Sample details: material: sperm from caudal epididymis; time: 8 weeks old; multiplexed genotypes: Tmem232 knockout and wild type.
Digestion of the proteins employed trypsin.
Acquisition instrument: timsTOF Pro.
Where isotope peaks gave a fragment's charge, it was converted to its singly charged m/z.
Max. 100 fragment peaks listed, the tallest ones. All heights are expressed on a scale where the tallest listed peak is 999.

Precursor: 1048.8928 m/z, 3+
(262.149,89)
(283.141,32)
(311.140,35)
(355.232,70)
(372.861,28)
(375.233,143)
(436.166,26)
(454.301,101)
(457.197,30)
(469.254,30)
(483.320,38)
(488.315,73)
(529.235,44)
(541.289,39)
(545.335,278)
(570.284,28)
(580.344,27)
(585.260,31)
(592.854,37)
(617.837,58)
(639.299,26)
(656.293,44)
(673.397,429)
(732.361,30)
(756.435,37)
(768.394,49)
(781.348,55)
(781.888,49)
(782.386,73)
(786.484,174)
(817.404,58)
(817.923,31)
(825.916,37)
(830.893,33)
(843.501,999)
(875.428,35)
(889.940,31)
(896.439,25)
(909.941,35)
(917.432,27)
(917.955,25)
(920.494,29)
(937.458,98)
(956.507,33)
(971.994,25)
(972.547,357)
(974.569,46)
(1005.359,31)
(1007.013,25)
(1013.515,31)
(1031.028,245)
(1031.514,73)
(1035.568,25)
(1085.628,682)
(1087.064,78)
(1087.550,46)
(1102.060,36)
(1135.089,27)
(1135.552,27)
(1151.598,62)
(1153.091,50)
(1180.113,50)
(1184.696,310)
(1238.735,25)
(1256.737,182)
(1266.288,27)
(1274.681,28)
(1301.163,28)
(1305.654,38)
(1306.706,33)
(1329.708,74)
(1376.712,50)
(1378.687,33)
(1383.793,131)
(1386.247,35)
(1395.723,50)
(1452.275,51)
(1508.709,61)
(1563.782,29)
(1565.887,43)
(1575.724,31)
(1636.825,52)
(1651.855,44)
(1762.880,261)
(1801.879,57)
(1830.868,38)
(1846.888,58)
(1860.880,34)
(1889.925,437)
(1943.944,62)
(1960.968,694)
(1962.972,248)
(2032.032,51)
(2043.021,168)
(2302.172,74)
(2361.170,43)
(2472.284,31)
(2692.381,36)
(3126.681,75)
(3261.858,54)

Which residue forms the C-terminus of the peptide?
R (arginine).

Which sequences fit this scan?
LQLVGSGLHEAEAAGEAQQAVLEGLQGLLSR (99%)

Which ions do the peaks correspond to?
y2+ +SR 262.149
y3+ +L 375.233
y4+ +L 488.315
y5+ +G 545.335
y6+ +Q 673.397
y7+ +L 786.484
y8+ +G 843.501
y9+ +E 972.547
y10+ +L 1085.628
y11+ +V 1184.696
y11++ 592.854
y13+ +QA 1383.793
y14++ +Q 756.435
y18++ 920.494
y28++ 1395.723
y29++ +L 1452.275
b3+ +LQL 355.232
b4+ +V 454.301
b13+ 1305.654
b14+ +A 1376.712
b16++ +GE 781.888
b17++ +A 817.404
b19+ +QQ 1889.925
b20+ +A 1960.968
b22++ +VL 1087.064
b23+ +E 2302.172
b23++ 1151.598
b24++ +G 1180.113
b25+ +L 2472.284
y15-NH3+ 1565.887
b6-H2O+ 580.344
b20-NH3+ 1943.944
b20-H2O++ 971.994
b21-NH3+ 2043.021
b16++ isotope 782.386

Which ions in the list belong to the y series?
y2, y3, y4, y5, y6, y7, y8, y9, y10, y11, y13, y14, y18, y28 and y29.

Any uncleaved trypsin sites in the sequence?
Missed cleavages: none.

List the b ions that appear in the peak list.
b3, b4, b13, b14, b16, b17, b19, b20, b22, b23, b24 and b25.